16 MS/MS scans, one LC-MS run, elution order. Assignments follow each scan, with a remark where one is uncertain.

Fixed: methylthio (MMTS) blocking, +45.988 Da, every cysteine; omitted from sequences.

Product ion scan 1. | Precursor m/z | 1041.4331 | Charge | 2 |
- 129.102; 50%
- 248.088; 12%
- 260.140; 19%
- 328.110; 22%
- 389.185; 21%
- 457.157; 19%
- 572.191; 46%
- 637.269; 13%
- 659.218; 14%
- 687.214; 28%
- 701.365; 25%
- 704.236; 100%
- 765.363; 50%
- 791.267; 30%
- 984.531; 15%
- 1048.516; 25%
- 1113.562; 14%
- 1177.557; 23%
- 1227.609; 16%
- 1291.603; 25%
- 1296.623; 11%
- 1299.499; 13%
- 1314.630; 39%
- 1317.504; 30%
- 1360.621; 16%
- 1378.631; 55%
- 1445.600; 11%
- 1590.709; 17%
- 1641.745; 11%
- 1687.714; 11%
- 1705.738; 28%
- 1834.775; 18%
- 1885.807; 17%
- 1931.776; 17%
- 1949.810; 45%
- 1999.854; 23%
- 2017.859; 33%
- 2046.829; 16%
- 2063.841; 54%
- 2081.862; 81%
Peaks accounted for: 248.088 = y2+, 704.236 = y6+, 791.267 = y7+, 1317.504 = y12+, 1445.600 = y13+, 260.140 = b2+, 389.185 = b3+, 637.269 = b5+, 765.363 = b6+, 1048.516 = b9+, 1177.557 = b10+, 1291.603 = b11+, 1378.631 = b12+, 1590.709 = b14+, 1705.738 = b15+, 1834.775 = b16+, 1949.810 = b17+, 687.214 = y6-NH3+, 1299.499 = y12-H2O+, 701.365 = b6-CH4SO+, 1113.562 = b10-CH4SO+, 1227.609 = b11-CH4SO+, 1314.630 = b12-CH4SO+, 1360.621 = b12-H2O+, 1641.745 = b15-CH4SO+, 1687.714 = b15-H2O+, 1885.807 = b17-CH4SO+, 2081.862 = precursor+, 457.157 = internal-PDDE
Sequence: MKETM[Oxidation]KPSVENSPDDEDN
Confidence: 99%
Modifications: oxidation on M5; Elemental formula: C82H132N22O37S2; Intensity explained: 73%; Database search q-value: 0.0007

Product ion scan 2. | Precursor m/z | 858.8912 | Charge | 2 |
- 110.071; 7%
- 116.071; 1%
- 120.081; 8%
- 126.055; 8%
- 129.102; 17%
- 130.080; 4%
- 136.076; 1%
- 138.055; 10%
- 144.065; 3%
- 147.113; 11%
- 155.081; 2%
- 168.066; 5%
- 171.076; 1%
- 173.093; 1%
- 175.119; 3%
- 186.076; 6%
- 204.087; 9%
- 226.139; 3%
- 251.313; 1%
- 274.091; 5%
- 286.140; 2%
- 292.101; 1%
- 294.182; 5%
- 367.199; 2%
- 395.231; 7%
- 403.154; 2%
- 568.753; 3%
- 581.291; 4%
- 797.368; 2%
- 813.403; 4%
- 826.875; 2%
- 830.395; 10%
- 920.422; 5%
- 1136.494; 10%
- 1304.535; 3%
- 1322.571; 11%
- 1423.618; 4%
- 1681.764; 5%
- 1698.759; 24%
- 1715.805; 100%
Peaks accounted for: 147.113 = y1+, 294.182 = y2+, 395.231 = y3+, 581.291 = y5+, 797.368 = y7+, 920.422 = b8+, 1136.494 = b10+, 568.753 = b10++, 1322.571 = b12+, 1423.618 = b13+, 129.102 = y1-H2O+, 1304.535 = b12-H2O+, 120.081 = imm(F)
Sequence: QREFGSSQTDADTFK
Confidence: 90%
Modifications: none; Elemental formula: C72H109N21O28; Intensity explained: 29%; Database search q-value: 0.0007

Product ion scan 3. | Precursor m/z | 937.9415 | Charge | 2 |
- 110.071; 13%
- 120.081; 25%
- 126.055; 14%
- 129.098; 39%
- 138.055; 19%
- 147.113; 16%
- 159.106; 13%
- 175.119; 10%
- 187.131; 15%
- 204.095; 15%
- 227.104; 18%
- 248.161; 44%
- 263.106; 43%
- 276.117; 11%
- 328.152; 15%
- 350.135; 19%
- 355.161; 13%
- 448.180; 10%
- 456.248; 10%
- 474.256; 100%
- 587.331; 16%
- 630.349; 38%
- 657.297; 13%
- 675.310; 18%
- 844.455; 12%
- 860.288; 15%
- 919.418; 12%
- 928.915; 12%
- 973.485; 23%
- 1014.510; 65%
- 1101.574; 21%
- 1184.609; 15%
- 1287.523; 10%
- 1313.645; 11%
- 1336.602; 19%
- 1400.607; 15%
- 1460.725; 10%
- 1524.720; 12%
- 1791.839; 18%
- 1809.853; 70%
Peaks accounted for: 147.113 = y1+, 248.161 = y2+, 474.256 = y4+, 973.485 = y8+, 1101.574 = y9+, 1524.720 = y12+, 350.135 = b3+, 1287.523 = b10+, 1400.607 = b11+, 456.248 = y4-H2O+, 1184.609 = y10-CH4SO+, 1460.725 = y12-CH4SO+, 1336.602 = b11-CH4SO+, 928.915 = precursor-NH3++, 328.152 = internal-PET, 120.081 = imm(F)
Sequence: FSDFEM[Oxidation]KEEQLPETK with an M+1 precursor
Confidence: 90%
Modifications: oxidation on M6; Elemental formula: C82H124N18O30S; Intensity explained: 41%; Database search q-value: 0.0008

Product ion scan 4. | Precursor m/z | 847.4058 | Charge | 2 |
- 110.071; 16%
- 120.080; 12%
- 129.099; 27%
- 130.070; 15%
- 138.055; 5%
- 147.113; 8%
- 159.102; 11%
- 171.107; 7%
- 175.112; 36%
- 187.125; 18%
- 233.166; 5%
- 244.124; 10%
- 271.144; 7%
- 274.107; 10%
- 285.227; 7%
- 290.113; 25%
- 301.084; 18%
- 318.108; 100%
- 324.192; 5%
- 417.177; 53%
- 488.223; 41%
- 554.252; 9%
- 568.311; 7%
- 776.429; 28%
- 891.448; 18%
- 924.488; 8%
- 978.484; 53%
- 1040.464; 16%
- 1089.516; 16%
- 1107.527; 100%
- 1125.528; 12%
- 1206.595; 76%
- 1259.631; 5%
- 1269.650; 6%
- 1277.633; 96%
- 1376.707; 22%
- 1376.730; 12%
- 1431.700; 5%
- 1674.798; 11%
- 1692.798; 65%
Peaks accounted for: 776.429 = y7+, 891.448 = y8+, 978.484 = y9+, 1107.527 = y10+, 1206.595 = y11+, 1277.633 = y12+, 1376.707 = y13+, 318.108 = b2+, 417.177 = b3+, 1089.516 = y10-H2O+, 1259.631 = y12-H2O+, 290.113 = a2+
Sequence: DW[Oxidation]VAVESDSSDALKR
Confidence: 75%

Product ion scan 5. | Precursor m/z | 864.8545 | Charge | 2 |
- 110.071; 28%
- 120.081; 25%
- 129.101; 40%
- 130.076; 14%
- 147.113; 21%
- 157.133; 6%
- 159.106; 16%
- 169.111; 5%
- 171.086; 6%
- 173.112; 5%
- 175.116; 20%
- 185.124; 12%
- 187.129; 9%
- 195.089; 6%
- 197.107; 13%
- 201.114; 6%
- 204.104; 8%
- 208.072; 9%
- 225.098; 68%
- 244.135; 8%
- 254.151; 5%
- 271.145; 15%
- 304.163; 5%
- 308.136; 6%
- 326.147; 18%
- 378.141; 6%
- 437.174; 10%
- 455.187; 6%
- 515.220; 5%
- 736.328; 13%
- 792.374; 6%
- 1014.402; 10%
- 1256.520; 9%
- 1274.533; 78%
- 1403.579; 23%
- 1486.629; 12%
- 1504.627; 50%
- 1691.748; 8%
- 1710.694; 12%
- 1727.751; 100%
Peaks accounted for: 147.113 = y1+, 736.328 = y6+, 1274.533 = y10+, 1403.579 = y11+, 1504.627 = y12+, 225.098 = b2+, 326.147 = b3+, 455.187 = b4+, 129.101 = y1-H2O+, 1256.520 = y10-H2O+, 1486.629 = y12-H2O+, 308.136 = b3-H2O+, 437.174 = b4-H2O+, 110.071 = imm(H), 120.081 = imm(F)
Sequence: SHTEPYYDYEGAFK + a sodium ion in place of a proton (+21.982 Da) (site open)
Confidence: 40%

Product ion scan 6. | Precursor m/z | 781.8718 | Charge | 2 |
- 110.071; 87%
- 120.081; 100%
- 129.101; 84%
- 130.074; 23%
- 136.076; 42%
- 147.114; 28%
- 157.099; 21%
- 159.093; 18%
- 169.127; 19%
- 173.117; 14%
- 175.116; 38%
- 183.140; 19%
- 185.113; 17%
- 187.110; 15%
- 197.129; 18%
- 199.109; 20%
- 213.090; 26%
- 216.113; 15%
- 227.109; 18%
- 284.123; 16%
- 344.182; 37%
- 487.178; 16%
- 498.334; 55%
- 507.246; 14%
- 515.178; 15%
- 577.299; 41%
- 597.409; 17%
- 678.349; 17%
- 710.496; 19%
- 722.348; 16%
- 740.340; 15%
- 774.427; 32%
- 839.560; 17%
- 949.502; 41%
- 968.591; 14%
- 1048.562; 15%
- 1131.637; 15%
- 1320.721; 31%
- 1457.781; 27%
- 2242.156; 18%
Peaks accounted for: 147.114 = y1+, 577.299 = y5+, 678.349 = y6+, 949.502 = y9+, 1048.562 = y10+, 515.178 = b4+, 487.178 = a4+, 284.123 = internal-PEG, 110.071 = imm(H), 120.081 = imm(F)
Sequence: ICDHVTAVTPEGFK
Confidence: 90%
Modifications: only the fixed ones; Elemental formula: C68H107N17O21S2; Intensity explained: 34%; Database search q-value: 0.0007

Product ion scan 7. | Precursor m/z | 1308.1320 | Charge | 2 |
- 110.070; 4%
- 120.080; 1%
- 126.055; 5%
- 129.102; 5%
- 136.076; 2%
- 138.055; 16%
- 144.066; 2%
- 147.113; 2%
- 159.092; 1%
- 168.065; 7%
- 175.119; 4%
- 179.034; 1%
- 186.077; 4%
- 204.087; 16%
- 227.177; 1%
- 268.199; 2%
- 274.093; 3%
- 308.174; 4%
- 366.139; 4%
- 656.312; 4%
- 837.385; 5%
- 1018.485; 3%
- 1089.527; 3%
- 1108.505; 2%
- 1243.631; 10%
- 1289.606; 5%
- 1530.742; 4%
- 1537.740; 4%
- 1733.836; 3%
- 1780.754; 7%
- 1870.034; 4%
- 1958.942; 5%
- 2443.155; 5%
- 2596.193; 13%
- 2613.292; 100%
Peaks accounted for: 175.119 = y1+, 1733.836 = y16+, 1958.942 = y18+, 308.174 = b3+, 656.312 = b6+, 1018.485 = b9+, 1089.527 = b10+, 110.070 = imm(H), 120.080 = imm(F)
Sequence: AVHFSNPQHAESLVNSFVEATSSR with an M+1 precursor
Confidence: 90%
Modifications: none; Elemental formula: C113H172N34O38; Intensity explained: 12%; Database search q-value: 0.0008

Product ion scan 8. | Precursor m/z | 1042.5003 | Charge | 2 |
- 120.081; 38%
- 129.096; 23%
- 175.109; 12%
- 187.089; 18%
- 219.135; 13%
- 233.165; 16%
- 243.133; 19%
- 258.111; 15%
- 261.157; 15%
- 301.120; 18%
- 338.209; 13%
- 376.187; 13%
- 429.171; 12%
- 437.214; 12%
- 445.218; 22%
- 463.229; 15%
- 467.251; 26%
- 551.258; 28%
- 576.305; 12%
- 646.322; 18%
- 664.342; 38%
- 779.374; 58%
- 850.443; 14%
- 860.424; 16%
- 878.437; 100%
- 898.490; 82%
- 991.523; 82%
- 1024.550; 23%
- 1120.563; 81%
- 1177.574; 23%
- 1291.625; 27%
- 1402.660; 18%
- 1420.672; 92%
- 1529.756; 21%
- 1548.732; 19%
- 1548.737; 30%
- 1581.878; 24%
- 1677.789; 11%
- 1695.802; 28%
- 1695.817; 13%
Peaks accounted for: 551.258 = y5+, 1291.625 = y11+, 646.322 = y11++, 1420.672 = y12+, 1548.732 = y13+, 664.342 = b6+, 1402.660 = y12-H2O+, 120.081 = imm(F)
Sequence: SLFSTQQ[Deamidated]TLYSIYSMADK
Confidence: 30%

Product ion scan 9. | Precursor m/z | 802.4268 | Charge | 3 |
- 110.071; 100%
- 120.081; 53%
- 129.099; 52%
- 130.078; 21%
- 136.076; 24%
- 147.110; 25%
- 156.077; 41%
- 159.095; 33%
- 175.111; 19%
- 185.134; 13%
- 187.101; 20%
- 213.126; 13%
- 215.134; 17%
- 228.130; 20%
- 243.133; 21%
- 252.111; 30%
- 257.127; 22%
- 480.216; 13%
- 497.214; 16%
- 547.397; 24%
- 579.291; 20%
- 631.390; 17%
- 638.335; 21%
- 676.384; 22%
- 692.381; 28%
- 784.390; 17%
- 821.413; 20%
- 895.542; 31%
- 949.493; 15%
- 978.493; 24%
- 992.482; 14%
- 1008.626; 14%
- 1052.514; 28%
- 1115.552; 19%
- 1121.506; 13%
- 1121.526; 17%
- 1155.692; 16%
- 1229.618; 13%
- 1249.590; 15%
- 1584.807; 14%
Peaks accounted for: no assignments
Sequence: unknown

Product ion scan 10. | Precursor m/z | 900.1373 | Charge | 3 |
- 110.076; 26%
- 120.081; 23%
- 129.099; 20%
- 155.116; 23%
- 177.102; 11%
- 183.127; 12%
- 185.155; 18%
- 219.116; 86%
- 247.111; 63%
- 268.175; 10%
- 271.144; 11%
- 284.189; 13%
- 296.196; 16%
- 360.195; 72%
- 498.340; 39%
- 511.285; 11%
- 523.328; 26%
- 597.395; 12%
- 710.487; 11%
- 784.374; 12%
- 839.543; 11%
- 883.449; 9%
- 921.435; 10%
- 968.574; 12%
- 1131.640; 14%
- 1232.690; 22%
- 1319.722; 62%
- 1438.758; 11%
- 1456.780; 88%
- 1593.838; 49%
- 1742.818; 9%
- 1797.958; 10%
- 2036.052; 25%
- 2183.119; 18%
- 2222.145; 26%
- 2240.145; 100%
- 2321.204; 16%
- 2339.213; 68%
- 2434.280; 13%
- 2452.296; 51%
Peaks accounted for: 498.340 = y4+, 710.487 = y6+, 968.574 = y8+, 1131.640 = y9+, 1232.690 = y10+, 1319.722 = y11+, 1456.780 = y12+, 1593.838 = y13+, 2036.052 = y17+, 2183.119 = y18+, 2240.145 = y19+, 2339.213 = y20+, 2452.296 = y21+, 247.111 = b2+, 360.195 = b3+, 1438.758 = y12-H2O+, 2222.145 = y19-H2O+, 2321.204 = y20-H2O+, 2434.280 = y21-H2O+, 296.196 = b3-CH4SO+, 921.435 = b16-H2O++, 219.116 = a2+, 120.081 = imm(F)
Sequence: M[Oxidation]VLVGFSQNLHHSTYEELVPLIR
Confidence: 99%
Modifications: oxidation on M1; Elemental formula: C122H192N32O35S; Intensity explained: 79%; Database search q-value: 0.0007

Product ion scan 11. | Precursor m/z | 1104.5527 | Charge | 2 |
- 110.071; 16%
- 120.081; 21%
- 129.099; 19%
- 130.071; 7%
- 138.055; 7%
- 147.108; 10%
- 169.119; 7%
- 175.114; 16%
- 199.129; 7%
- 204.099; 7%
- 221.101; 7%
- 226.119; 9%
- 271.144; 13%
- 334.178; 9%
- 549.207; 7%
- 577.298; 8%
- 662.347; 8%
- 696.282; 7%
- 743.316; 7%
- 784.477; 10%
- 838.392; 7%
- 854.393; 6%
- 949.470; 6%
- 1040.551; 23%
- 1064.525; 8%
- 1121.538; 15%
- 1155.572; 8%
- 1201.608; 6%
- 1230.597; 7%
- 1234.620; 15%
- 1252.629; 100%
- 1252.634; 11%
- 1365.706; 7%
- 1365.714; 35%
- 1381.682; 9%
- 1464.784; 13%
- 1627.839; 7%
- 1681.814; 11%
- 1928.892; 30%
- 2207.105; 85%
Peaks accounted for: 662.347 = y6+, 1040.551 = y10+, 1155.572 = y11+, 1252.629 = y12+, 1365.714 = y13+, 1464.784 = y14+, 1627.839 = y15+, 334.178 = b3+, 743.316 = b6+, 1234.620 = y12-H2O+, 110.071 = imm(H)
Sequence: GYLMDYVLPDGHAITLGSER with an M+1 precursor
Confidence: 90%
Modifications: none; Elemental formula: C98H151N25O31S; Intensity explained: 39%; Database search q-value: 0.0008

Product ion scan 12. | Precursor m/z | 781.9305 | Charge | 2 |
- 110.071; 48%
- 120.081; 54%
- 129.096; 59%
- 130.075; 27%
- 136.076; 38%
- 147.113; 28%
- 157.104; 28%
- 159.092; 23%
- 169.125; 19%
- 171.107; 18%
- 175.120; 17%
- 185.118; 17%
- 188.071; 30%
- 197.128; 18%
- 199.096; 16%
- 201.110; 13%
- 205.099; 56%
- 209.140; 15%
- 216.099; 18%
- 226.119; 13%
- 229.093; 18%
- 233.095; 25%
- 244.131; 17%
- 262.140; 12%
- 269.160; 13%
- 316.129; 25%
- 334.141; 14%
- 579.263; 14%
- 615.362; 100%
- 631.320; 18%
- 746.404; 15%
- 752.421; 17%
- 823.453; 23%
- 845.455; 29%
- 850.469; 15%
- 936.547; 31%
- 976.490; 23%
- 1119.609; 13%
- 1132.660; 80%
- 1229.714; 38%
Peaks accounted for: 147.113 = y1+, 262.140 = y2+, 752.421 = y6+, 823.453 = y7+, 936.547 = y8+, 1132.660 = y10+, 1229.714 = y11+, 615.362 = y11++, 233.095 = b2+, 334.141 = b3+, 244.131 = y2-H2O+, 316.129 = b3-H2O+, 205.099 = a2+, 197.128 = internal-PV, 136.076 = imm(Y)
Sequence: TMTPPVIATLYLDK
Confidence: 99%
Modifications: none; Elemental formula: C72H119N15O21S; Intensity explained: 48%; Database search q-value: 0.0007

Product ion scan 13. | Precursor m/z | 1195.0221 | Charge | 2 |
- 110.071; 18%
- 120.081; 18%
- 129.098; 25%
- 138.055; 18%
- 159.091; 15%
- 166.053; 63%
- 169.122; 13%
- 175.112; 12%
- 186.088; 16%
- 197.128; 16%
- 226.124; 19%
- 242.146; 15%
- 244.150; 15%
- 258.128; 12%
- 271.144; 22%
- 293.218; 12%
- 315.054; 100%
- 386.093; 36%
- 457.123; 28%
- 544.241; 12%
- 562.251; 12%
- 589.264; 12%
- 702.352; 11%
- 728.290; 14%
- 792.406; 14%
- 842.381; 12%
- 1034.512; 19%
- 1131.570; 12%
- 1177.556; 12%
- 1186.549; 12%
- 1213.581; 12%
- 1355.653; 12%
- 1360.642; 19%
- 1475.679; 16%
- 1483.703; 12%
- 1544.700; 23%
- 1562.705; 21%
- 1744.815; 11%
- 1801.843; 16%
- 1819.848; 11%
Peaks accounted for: 166.053 = y1+, 315.054 = y2+, 386.093 = y3+, 457.123 = y4+, 728.290 = y7+, 1034.512 = b10+, 1360.642 = b12+, 1475.679 = b13+, 1562.705 = b14+, 1819.848 = b17+, 589.264 = b6-H2O+, 702.352 = b7-H2O+, 1544.700 = b14-H2O+, 1744.815 = b16-H2O+, 1801.843 = b17-H2O+, 120.081 = imm(F)
Sequence: TTAEGFLGKEYYDSVTGLAACM[Oxidation]
Confidence: 90%
Modifications: oxidation on M22; Elemental formula: C103H157N23O36S3; Intensity explained: 54%; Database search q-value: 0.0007

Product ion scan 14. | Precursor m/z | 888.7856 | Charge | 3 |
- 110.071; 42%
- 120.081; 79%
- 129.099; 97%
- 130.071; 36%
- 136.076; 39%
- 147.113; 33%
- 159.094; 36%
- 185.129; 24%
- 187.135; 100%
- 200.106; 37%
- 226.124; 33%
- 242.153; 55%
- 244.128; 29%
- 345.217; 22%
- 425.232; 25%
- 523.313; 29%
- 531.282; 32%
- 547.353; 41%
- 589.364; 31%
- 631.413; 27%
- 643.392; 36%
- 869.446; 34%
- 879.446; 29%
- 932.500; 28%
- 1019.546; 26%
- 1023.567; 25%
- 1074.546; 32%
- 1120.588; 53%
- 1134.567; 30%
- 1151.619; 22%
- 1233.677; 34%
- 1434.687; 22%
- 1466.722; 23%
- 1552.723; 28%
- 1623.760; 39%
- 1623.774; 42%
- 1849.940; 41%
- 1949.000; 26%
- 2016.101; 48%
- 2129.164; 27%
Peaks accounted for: 1074.546 = y10+, 1552.723 = y14+, 1623.760 = y15+, 1849.940 = y17+, 1949.000 = y18+, 1023.567 = b10-NH3+, 120.081 = imm(F)
Sequence: TIQDGTVVLIATFDDGATKLNDEAR with an M+1 precursor
Confidence: 50%
Alternative assignments: TIQ[Deamidated]DGTVVLIATFDDGATKLNDEAR (confidence 10%)
A deamidated peptide is hard to tell from a heavier isotope of the unmodified one.

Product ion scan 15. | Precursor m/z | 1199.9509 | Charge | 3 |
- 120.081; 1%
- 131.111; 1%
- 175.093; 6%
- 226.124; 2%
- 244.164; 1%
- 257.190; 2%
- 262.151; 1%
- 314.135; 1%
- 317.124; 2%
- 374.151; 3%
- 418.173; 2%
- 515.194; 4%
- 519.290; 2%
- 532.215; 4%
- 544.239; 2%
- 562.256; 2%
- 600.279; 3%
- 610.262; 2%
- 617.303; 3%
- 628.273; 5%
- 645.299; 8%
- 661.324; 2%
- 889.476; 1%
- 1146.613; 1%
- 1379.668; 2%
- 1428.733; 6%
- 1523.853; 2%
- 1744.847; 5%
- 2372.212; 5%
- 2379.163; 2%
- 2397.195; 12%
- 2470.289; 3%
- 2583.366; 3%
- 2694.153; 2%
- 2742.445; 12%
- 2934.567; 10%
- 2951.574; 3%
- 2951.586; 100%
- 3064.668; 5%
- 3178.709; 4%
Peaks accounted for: 262.151 = y2+, 519.290 = y5+, 889.476 = y8+, 1146.613 = y10+, 1744.847 = y15+, 1428.733 = y26++, 418.173 = b4+, 532.215 = b5+, 645.299 = b6+, 515.194 = b5-NH3+, 628.273 = b6-NH3+, 617.303 = a6+
Sequence: SAGW[Oxidation]NIPIGTLVSEGILEWEGPEKEQIESAVSR
Confidence: 35%

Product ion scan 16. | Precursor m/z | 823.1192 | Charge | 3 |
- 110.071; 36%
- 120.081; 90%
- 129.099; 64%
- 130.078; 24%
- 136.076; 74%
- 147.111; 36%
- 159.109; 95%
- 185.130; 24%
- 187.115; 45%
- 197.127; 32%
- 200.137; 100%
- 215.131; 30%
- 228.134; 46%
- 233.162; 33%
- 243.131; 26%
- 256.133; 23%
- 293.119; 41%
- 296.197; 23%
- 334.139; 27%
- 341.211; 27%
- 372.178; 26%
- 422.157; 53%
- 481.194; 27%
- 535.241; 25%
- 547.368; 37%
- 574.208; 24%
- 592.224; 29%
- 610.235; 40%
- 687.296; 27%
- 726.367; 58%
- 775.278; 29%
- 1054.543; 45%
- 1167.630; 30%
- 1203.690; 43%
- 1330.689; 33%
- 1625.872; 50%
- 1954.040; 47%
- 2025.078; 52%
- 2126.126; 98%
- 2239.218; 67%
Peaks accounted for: 147.111 = y1+, 1625.872 = y13+, 1954.040 = y16+, 2025.078 = y17+, 2126.126 = y18+, 2239.218 = y19+, 228.134 = b2+, 200.137 = a2+, 120.081 = imm(F), 136.076 = imm(Y)
Sequence: NLLTASQIYVRPGLELQEFFK with an M+1 precursor
Confidence: 75%

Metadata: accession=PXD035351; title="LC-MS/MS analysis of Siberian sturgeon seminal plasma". Source species: Acipenser baerii. Sample conditions: material: seminal plasma; treatment: LH-RH injection. The proteins underwent trypsin digestion. The instrument in this experiment was Orbitrap Exploris 480.